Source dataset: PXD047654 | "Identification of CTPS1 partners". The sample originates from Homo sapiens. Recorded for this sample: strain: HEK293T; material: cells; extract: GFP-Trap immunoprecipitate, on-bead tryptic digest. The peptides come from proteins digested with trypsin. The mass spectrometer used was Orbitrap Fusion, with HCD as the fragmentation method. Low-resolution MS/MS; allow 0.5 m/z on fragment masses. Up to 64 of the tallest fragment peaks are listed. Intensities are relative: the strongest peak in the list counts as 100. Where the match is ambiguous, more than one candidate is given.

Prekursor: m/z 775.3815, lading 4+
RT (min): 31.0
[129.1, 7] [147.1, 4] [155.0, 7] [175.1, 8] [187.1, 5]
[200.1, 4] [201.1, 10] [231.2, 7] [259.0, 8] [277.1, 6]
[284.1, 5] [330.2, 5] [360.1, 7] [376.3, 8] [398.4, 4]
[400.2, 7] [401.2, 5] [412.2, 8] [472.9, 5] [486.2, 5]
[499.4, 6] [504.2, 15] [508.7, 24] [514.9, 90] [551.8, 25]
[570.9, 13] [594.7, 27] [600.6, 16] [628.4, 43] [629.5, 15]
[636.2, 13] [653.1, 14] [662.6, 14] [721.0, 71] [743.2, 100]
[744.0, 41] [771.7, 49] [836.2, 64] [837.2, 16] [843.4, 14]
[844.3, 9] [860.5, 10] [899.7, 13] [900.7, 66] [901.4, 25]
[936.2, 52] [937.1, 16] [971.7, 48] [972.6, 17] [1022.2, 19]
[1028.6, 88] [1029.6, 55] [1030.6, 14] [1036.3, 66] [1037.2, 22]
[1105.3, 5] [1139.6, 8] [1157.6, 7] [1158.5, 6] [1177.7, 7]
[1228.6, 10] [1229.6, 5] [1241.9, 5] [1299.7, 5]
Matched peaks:
147.1: y1
376.3: y3
398.4: a3
486.2: y4-H2O
504.2: y4
514.9: b14^3 or y9^2
570.9: b10^2
628.4: b11^2
721.0: b13^2
771.7: b14^2
836.2: b15^2
900.7: b16^2
936.2: b17^2
971.7: b18^2
1028.6: y9
1029.6: y9 13C
1036.3: b19^2
1139.6: y10-H2O
1157.6: y10
1177.7: b22^2
1228.6: y11
1229.6: y11 13C
1241.9: b23^2
1299.7: y12
Proposed peptide: RIRLEDGQTADGQTEEAAEPGEQLQTQK (0.99)
Formula: C126H208N40O51; Explained intensity: 57%; Precursor neutral mass: 3097.497 Da